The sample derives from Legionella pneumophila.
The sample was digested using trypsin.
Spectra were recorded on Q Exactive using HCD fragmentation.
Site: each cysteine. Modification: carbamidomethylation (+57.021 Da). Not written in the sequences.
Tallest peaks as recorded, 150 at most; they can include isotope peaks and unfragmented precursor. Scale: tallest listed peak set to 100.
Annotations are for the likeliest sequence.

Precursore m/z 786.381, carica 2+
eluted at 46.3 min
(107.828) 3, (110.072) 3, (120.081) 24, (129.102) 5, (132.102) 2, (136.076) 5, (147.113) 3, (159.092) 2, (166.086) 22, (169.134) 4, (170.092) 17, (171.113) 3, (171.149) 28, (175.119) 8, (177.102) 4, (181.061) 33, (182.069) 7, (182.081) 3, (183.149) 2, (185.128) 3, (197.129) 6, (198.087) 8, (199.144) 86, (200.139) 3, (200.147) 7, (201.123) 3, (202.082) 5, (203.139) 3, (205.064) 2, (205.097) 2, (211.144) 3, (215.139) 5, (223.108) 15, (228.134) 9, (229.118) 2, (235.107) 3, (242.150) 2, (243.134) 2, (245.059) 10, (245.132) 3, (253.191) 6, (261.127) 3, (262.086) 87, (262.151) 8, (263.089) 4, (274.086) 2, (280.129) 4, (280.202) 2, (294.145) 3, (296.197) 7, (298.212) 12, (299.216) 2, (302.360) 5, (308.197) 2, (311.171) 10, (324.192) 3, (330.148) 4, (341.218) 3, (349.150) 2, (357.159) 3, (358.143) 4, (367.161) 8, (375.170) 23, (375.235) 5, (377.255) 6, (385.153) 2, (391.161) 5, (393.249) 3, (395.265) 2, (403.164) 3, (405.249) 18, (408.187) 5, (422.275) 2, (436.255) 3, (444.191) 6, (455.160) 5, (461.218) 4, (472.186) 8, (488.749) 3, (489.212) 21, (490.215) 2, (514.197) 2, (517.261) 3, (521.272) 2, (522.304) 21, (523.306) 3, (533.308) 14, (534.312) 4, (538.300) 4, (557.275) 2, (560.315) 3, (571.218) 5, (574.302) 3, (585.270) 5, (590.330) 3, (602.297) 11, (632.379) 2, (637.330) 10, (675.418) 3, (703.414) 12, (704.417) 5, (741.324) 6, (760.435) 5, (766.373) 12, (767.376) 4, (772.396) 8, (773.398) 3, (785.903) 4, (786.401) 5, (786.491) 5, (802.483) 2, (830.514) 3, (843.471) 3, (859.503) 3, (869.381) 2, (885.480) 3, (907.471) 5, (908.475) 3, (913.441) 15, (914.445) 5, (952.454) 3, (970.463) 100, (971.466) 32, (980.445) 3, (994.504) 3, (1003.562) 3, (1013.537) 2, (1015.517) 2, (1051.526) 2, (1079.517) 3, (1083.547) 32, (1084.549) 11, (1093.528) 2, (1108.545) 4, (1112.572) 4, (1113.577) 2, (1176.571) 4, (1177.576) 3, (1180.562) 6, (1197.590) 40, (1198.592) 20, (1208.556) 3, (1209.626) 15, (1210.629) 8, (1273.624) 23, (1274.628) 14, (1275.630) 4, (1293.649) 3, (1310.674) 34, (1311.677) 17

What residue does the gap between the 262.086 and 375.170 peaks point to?
Gap 113.084: leucine or isoleucine (L/I), residue mass 113.084.

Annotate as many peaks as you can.
120.081 F immonium
171.113 int IG
175.119 y1
177.102 int GF-CO
198.087 b2-CH4SO
200.139 int LN-CO
201.123 int LS
205.097 int GF
228.134 int LN
245.059 b2-NH3
261.127 int M[+15.9949]L
262.086 b2
262.151 y2
263.089 b2 iso1
311.171 b3-CH4SO
341.218 int LNI
357.159 b3-H2O
358.143 b3-NH3
375.170 b3
375.235 y3
461.218 a4
472.186 b4-NH3
489.212 b4
490.215 b4 iso1
522.304 y4
523.306 y4 iso1
538.300 b5-CH4SO
574.302 a5
585.270 b5-NH3
602.297 b5
637.330 y5
766.373 y6
767.376 y6 iso1
913.441 y7
914.445 y7 iso1
952.454 y8-H2O
970.463 y8
971.466 y8 iso1
1083.547 y9
1084.549 y9 iso1
1180.562 y10-NH3
1197.590 y10
1198.592 y10 iso1
1293.649 y11-NH3
1310.674 y11
1311.677 y11 iso1

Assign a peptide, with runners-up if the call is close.
1. NM[+15.9949]LNIGFEDFLSR (confident)

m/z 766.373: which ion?
m/z 766.373 is due to y6, that is, the last 6 residues (EDFLSR), charge 1+.